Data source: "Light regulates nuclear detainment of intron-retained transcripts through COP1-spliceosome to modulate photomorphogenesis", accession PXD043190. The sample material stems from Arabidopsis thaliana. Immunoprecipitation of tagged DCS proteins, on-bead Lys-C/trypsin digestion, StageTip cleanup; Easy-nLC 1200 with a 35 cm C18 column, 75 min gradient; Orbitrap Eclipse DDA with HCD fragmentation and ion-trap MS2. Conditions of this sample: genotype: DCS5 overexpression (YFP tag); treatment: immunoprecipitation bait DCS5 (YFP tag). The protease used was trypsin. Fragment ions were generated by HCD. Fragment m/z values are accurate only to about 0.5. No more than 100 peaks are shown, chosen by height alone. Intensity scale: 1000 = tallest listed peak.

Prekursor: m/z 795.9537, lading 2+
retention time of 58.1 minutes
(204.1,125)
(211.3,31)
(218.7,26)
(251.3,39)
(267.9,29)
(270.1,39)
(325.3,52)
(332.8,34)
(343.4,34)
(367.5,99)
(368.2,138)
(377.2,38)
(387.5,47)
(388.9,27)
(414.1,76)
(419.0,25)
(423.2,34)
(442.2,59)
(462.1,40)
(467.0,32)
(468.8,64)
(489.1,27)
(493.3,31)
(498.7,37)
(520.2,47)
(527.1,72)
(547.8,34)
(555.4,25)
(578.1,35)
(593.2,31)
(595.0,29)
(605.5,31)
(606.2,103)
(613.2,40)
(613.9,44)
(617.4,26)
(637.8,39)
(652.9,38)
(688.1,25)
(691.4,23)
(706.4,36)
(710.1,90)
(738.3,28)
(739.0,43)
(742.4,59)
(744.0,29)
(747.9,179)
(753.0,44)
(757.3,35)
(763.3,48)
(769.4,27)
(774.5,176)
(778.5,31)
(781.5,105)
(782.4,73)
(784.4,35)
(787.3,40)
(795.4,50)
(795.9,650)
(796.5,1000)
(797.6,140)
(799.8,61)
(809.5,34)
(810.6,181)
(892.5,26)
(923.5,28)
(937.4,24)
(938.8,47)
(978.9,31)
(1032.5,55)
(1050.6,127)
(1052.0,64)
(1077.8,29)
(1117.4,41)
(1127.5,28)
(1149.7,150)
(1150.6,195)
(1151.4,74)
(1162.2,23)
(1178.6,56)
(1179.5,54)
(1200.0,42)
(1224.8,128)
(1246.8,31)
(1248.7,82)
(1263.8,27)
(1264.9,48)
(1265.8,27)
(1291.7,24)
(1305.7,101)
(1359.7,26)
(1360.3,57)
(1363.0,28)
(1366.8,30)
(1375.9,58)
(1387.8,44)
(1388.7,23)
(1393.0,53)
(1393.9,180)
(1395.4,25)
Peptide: PTSGVVLRPGFIYGK
Assignment confidence: 99%
Runners-up: n/a
PTMs: none; Elemental formula: C75H119N19O19; Explained intensity: 16%; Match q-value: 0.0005; Peptide ends: one end was not made by the enzyme; Residues the ladder does not order: P1-S3, P9-I12, G14-K15
Assigned peaks:
810.6	b8+
1149.7	y10+
1224.8	b12+
1050.6	y9+
204.1	y2+
781.5	y7+
1305.7	y12+
1248.7	y11+
442.2	b5+
1387.8	b13+
937.4	y8+
1388.7	b13+ M+1